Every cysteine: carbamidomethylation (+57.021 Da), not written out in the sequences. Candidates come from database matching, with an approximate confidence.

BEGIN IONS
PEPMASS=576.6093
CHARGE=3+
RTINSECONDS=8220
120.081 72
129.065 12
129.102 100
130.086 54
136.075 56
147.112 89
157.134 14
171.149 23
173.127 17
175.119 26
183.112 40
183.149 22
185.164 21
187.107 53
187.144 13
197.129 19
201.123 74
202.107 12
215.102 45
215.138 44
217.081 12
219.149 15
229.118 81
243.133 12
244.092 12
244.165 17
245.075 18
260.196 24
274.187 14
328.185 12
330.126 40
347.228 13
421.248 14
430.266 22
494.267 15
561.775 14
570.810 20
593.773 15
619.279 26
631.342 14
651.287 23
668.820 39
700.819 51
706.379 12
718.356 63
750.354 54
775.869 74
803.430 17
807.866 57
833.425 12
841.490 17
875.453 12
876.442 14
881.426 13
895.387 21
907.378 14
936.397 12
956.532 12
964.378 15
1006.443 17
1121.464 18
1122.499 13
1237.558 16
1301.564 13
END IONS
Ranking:
  IDVVDEERYDM(ox)SLK, probability 0.99
PTMs: oxidation on M11; Formula: C73H118N18O28S; Backbone bonds with an ion: 9 of 13; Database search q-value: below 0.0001; Protein match: Troponin I type 2B (skeletal, fast), Tandem duplicate 2 (tnni2b.2, Q6DHP2); Protein positions: 68-81; Residues the ladder does not order: E6-D10
Fragment ions:
  129.102 y1-H2O
  130.086 y1-NH3
  136.075 immonium Y
  147.112 y1
  201.123 a2
  229.118 b2
  260.196 y2
  328.185 b3
  347.228 y3
  430.266 y4-CH4SO
  494.267 y4
  561.775 y9-CH4SO 2+
  593.773 y9 2+
  651.287 y10 2+
  668.820 y11-CH4SO 2+
  700.819 y11 2+
  718.356 y12-CH4SO 2+
  750.354 y12 2+
  775.869 y13-CH4SO 2+
  807.866 y13 2+
  1237.558 y10-CH4SO
  1301.564 y10

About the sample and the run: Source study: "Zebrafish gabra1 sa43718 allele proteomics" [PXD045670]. Sample source (organism): Danio rerio. TCA precipitation, PreOmics iST tryptic digestion, C18 nanoLC (180 min gradient), Q Exactive Plus DDA top10 positive mode, label-free spectral counts. The sample: material: whole brain homogenate. Enzyme: trypsin.